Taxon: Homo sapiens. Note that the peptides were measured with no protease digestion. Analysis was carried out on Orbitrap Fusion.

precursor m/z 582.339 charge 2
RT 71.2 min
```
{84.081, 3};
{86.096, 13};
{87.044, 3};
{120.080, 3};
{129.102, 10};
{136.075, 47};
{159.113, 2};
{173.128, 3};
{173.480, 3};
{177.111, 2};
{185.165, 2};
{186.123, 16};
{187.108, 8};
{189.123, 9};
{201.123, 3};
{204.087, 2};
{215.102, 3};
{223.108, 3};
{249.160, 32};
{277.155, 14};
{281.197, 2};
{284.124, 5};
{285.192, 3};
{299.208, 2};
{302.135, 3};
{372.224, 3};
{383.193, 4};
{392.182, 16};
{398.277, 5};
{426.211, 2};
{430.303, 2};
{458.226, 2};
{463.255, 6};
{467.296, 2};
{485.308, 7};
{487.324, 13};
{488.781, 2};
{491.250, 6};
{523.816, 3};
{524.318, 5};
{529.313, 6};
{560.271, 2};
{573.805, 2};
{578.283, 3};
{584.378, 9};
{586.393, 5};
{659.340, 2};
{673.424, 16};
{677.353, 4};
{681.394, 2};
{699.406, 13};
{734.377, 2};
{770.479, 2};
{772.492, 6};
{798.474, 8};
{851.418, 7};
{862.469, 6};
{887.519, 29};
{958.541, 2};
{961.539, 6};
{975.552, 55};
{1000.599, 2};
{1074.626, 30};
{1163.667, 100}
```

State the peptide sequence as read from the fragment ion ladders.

Precursor: m/z 582.339; charge: 2+; neutral mass: 1162.663 Da.

y series (read from the C-terminus; start 19.018, water plus a proton):
y2 189.123: +170.105 = a gap that may be A + V, or G + L/I (this step gives no order)
y4 430.303: +241.180 = a gap that may be K + L/I (this step gives no order)
y5 487.324: +57.021 = G
y6 586.393: +99.069 = V
y7 673.424: +87.031 = S
y8 772.492: +99.068 = V
y9 887.519: +115.027 = D
y10 1000.599: +113.080 = L/I
Subtract the last y ion from the whole peptide (MH+): 163.07 = Y

b ladder, read from the N-terminal end, beginning with a proton (1.007):
b2 277.155: +276.148 = a gap that may be L/I + Y (this step gives no order)
b3 392.182: +115.027 = D
b4 491.250: +99.068 = V
b5 578.283: +87.033 = S
b6 677.353: +99.070 = V
b7 734.377: +57.024 = G
b8 862.469: +128.092 = K
b9 975.552: +113.083 = L/I
b10 1074.626: +99.074 = V
End of the b ladder to MH+ - H2O: 71.03 = A

Calculated mass 1162.660 Da; matched peptide YLDVSVGKIVA. Caveat: nothing in these steps tells L from I.

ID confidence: 0.99
Fragment matches: y2 189.123, y4 430.303, y5 487.324, y6 586.393, y7 673.424, y8 772.492, y9 887.519, y10 1000.599, b2 277.155, b3 392.182, b4 491.250, b5 578.283, b6 677.353, b7 734.377, b8 862.469, b9 975.552, b10 1074.626, b5-H2O 560.271, b6-H2O 659.340, a2 249.160, a4 463.255, prec 1163.667, internal VS-CO 159.113, internal GK 186.123, internal VS 187.108, internal DV 215.102, internal DVS-H2O 284.124, internal VGK 285.192, internal GKI 299.208, internal DVS 302.135, internal SVGK 372.224, internal VGKI 398.277, K-NH3 immonium 84.081, L/I immonium 86.096, Y immonium 136.075